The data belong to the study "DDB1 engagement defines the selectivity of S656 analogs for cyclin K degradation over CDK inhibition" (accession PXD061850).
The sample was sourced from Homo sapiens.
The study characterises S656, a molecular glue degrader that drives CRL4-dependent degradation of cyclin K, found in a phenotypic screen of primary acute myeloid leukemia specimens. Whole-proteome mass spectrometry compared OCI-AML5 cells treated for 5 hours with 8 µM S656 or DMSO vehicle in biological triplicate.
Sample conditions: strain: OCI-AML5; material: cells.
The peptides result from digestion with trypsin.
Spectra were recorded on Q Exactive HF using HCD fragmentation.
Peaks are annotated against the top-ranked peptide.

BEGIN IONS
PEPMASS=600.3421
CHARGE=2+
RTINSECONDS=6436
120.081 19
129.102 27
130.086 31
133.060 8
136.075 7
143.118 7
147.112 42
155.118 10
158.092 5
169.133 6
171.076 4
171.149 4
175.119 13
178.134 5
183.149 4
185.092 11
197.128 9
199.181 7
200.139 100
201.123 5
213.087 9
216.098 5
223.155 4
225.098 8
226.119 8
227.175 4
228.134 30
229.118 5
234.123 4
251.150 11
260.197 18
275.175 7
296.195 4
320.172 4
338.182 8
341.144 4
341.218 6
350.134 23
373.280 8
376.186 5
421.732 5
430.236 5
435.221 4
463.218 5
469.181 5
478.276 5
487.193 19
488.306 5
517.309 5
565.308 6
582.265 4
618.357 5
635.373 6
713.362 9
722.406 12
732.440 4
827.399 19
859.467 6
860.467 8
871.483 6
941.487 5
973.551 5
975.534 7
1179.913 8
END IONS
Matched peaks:
147.112 y1 +K
260.197 y2 +L
373.280 y3 +L
488.306 y4 +D
635.373 y5 +F
722.406 y6 +S
859.467 y7 +H
430.236 y7++
228.134 b2 +[Carbamidomethyl]-GL
341.218 b3 +L
478.276 b4 +H
565.308 b5 +S
827.399 b7 +FD
129.102 y1-H2O
130.086 y1-NH3
200.139 a2
199.181 int(LL-CO)
201.123 int(DL-CO)
223.155 int(LH-CO)
225.098 int(HS)
227.175 int(LL)
229.118 int(DL)
251.150 int(LH)
320.172 int(LHS-H2O)
338.182 int(LHS)
350.134 int(SFD)
376.186 int(FDL)
463.218 int(SFDL)
487.193 int(HSFD)
120.081 imm F
Peptide candidates:
1. [Carbamidomethyl]-GLLHSFDLLK 0.70